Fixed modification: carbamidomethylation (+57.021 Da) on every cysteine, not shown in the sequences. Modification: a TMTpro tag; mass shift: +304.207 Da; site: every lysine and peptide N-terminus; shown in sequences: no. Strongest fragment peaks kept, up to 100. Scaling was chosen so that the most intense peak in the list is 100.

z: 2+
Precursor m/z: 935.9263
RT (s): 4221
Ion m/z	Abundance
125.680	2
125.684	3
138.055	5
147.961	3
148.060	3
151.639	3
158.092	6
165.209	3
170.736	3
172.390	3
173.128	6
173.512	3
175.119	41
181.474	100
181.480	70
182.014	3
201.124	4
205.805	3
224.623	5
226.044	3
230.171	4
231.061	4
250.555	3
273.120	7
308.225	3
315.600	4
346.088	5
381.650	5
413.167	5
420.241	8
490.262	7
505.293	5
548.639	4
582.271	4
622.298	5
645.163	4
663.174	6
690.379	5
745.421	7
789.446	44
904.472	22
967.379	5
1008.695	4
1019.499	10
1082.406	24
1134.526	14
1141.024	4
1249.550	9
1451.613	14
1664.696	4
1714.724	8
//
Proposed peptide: DSDDDDDVTVTVDR
Assignment confidence: high, 99%
Competing matches: -
PTMs: only the fixed ones; Cleavages seen: 9 of 13; Source protein: Syntaxin-1A (Stx1a, O35526); Protein positions: 13-26; Species: Mus musculus; Measured neutral mass: 1869.838 Da; Residues the ladder does not order: S2-D3, T9-V10, T11-D13
Annotation:
| m/z | ion |
|---|---|
| 175.119 | y1 +R |
| 490.262 | y4 +TVD |
| 690.379 | y6 +TV |
| 789.446 | y7 +V |
| 904.472 | y8 +D |
| 1019.499 | y9 +D |
| 1134.526 | y10 +D |
| 1249.550 | y11 +D |
| 1451.613 | y13 +SD |
| 420.241 | b1 +D |
| 622.298 | b3 +SD |
| 967.379 | b6 +DDD |
| 1082.406 | b7 +D |
| 158.092 | y1-17 |
| 273.120 | y2-17 |
| 173.128 | internal-VT-28 |
| 201.124 | internal-VT |
| 231.061 | internal-DD |
| 346.088 | internal-DDD |

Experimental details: Species in the dataset: Homo sapiens and Mus musculus. Sample conditions: run type: fraction series; material: hippocampus; tmt channels: wild type and Crbn knockout mice (4 each); fraction: 4. Proteolytic enzyme: trypsin. Fragment spectra were generated by HCD and measured on Orbitrap Eclipse.